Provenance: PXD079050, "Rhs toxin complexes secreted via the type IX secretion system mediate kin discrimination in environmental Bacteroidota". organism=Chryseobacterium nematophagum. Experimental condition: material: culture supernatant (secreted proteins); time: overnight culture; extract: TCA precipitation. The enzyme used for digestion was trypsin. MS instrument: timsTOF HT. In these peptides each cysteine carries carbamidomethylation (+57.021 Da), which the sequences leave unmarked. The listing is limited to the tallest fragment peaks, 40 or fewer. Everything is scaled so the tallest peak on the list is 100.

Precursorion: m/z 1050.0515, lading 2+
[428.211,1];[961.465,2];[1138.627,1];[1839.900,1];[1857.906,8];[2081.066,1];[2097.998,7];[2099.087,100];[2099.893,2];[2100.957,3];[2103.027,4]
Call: IKPWGISNELPENMTEIK (low)
Precursor neutral mass: 2098.088 Da
Fragment annotation: y_8 961.465, b_10 1138.627, b_16 1839.900, y_16 1857.906, precursor 2099.087